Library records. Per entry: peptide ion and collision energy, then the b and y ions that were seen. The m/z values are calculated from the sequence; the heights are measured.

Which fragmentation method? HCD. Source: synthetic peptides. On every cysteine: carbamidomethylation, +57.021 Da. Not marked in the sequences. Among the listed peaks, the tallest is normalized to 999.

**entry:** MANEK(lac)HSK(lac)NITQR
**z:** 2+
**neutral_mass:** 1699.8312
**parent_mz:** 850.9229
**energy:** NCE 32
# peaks
(175.119 207) "y1"
(203.085 49) "b2"
(303.178 92) "y2"
(404.225 295) "y3"
(446.170 153) "b4"
(517.309 147) "y4"
(528.283 204) "y8 2+"
(628.341 140) "y9 2+"
(631.352 185) "y5"
(646.286 153) "b5"
(692.863 277) "y10 2+"
(749.884 356) "y11 2+"
(783.345 309) "b6"
(785.403 44) "y12 2+"
(831.468 194) "y6"
(870.377 108) "b7"
(918.500 802) "y7"
(1055.559 999) "y8"
(1070.494 151) "b8"
(1184.536 90) "b9"
(1255.675 48) "y9"
(1297.620 43) "b10"
//

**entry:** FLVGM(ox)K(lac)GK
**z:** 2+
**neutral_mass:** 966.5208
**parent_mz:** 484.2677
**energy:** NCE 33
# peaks
(147.113 71) "y1"
(204.134 49) "y2"
(261.160 516) "b2"
(354.191 86) "y6 2+"
(404.250 240) "y3"
(410.733 12) "y7 2+"
(551.286 69) "y4"
(608.307 749) "y5"
(707.376 999) "y6"
(820.460 139) "y7"
//

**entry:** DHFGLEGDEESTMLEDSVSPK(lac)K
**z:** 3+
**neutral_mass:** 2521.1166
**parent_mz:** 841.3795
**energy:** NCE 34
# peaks
(147.113 145) "y1"
(253.093 145) "b2"
(347.229 213) "y2"
(400.162 113) "b3"
(444.282 999) "y3"
(457.183 645) "b4"
(531.314 495) "y4"
(565.225 82) "b10 2+"
(570.267 461) "b5"
(630.382 98) "y5"
(699.310 187) "b6"
(717.414 201) "y6"
(756.331 64) "b7"
(832.441 451) "y7"
(871.358 223) "b8"
(961.484 388) "y8"
(1000.401 270) "b9"
(1074.568 358) "y9"
(1129.443 235) "b10"
(1205.608 90) "y10"
(1216.475 55) "b11"
(1317.523 112) "b12"
(1448.563 145) "b13"
(1561.647 58) "b14"
//

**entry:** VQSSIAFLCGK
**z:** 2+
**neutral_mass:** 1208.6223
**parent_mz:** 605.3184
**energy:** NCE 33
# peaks
(147.113 234) "y1"
(204.134 140) "y2"
(228.134 668) "b2"
(315.166 125) "b3"
(364.165 777) "y3"
(477.249 480) "y4"
(624.317 368) "y5"
(695.354 728) "y6"
(808.439 155) "y7"
(895.471 180) "y8"
(982.503 999) "y9"
(1006.503 59) "b9"
(1110.561 52) "y10"
//

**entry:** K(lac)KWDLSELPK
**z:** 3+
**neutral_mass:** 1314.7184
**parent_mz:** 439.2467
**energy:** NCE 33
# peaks
(147.113 348) "y1"
(244.166 999) "y2"
(315.666 129) "b4 2+"
(329.218 243) "b2"
(357.250 198) "y3"
(372.208 37) "b5 2+"
(486.292 81) "y4"
(515.298 106) "b3"
(573.324 332) "y5"
(630.325 417) "b4"
(686.408 59) "y6"
(743.409 46) "b5"
//

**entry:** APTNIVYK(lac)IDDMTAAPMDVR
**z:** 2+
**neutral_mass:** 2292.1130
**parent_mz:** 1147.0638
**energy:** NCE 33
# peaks
(169.097 201) "b2"
(175.119 741) "y1"
(274.187 999) "y2"
(384.188 307) "b4"
(497.272 314) "b5"
(617.308 316) "y5"
(991.470 395) "y9"
(1106.497 227) "y10"
(1221.524 301) "y11"
(1334.608 243) "y12"
(1697.787 305) "y14"
//

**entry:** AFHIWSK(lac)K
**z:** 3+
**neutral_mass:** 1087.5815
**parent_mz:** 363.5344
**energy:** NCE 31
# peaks
(147.113 320) "y1"
(217.634 31) "y3 2+"
(219.113 35) "b2"
(310.674 19) "y4 2+"
(328.171 112) "b5 2+"
(347.229 332) "y2"
(356.172 401) "b3"
(434.261 999) "y3"
(435.745 950) "y6 2+"
(469.256 89) "b4"
(471.745 23) "b7 2+"
(509.279 685) "y7 2+"
(620.340 845) "y4"
(733.424 687) "y5"
(870.483 10) "y6"
//

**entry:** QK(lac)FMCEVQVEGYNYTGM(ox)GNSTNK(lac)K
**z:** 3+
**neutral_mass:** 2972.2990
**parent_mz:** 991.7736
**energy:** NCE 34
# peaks
(147.113 971) "y1"
(329.182 707) "b2"
(347.229 701) "y2"
(476.250 427) "b3"
(562.320 276) "y4"
(607.291 489) "b4"
(649.352 923) "y5"
(820.416 871) "y7"
(967.451 393) "y8"
(1024.473 819) "y9"
(1125.521 999) "y10"
(1402.627 273) "y12"
//

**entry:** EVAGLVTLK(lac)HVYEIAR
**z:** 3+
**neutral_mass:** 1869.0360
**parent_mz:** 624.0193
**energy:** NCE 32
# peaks
(175.119 225) "y1"
(229.118 308) "b2"
(246.156 83) "y2"
(300.155 51) "b3"
(326.177 25) "y5 2+"
(357.177 11) "b4"
(359.240 118) "y3"
(444.240 206) "y7 2+"
(470.261 34) "b5"
(488.283 42) "y4"
(544.298 336) "y8 2+"
(569.329 5) "b6"
(600.840 158) "y9 2+"
(651.364 999) "y10 2+"
(691.888 79) "b12 2+"
(700.898 451) "y11 2+"
(750.414 378) "y6"
(757.440 15) "y12 2+"
(785.951 177) "y13 2+"
(812.951 29) "b14 2+"
(821.470 409) "y14 2+"
(887.473 600) "y7"
(1087.589 200) "y8"
(1200.674 114) "y9"
(1301.721 194) "y10"
(1382.768 5) "b12"
//

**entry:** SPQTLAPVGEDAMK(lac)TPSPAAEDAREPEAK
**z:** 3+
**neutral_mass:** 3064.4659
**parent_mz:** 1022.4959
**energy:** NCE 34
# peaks
(147.113 132) "y1"
(185.092 248) "b2"
(218.150 116) "y2"
(313.151 88) "b3"
(414.198 271) "b4"
(444.245 143) "y4"
(527.282 227) "b5"
(598.320 196) "b6"
(642.315 174) "y12 2+"
(729.389 92) "y6"
(734.357 132) "y14 2+"
(800.426 407) "y7"
(915.453 101) "y8"
(985.978 89) "y18 2+"
(1115.533 122) "y10"
(1136.524 106) "y21 2+"
(1234.584 310) "y23 2+"
(1270.103 95) "y24 2+"
(1283.623 417) "y12"
(1326.645 87) "y25 2+"
(1467.707 999) "y14"
(1568.755 389) "y15"
(1768.871 113) "y16"
//

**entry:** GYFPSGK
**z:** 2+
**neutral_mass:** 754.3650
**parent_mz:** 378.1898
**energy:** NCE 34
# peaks
(147.113 650) "y1"
(194.613 45) "y4 2+"
(204.134 999) "y2"
(221.092 49) "b2"
(291.166 531) "y3"
(388.219 283) "y4"
(535.287 109) "y5"
//

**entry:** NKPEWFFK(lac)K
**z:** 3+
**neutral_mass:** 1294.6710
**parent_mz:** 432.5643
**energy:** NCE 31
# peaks
(147.113 130) "y1"
(243.145 116) "b2"
(247.652 70) "y3 2+"
(321.186 125) "y4 2+"
(328.164 44) "b5 2+"
(340.198 11) "b3"
(347.229 505) "y2"
(401.698 7) "b6 2+"
(469.241 234) "b4"
(494.297 999) "y3"
(527.274 63) "y7 2+"
(575.290 4) "b8 2+"
(591.321 13) "y8 2+"
(641.366 380) "y4"
(655.320 186) "b5"
(802.388 11) "b6"
(827.445 55) "y5"
(956.488 18) "y6"
(1053.540 12) "y7"
//

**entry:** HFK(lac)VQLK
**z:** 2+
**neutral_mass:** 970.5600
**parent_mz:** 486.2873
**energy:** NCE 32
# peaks
(147.113 999) "y1"
(244.166 310) "y4 2+"
(260.197 591) "y2"
(285.135 489) "b2"
(292.663 18) "b4 2+"
(356.692 182) "b5 2+"
(388.255 185) "y3"
(417.758 68) "y6 2+"
(485.251 496) "b3"
(584.319 513) "b4"
(687.440 407) "y5"
(712.378 719) "b5"
(825.462 152) "b6"
(834.508 371) "y6"
//

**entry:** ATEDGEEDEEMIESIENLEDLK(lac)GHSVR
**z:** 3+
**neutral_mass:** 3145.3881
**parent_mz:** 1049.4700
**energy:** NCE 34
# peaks
(173.092 300) "b2"
(175.119 999) "y1"
(361.219 185) "y3"
(498.278 298) "y4"
(555.300 715) "y5"
(755.416 396) "y6"
(834.931 259) "y14 2+"
(868.500 356) "y7"
(983.527 265) "y8"
(1112.569 567) "y9"
(1225.654 254) "y10"
(1339.696 307) "y11"
(1468.739 546) "y12"
(1668.855 320) "y14"
//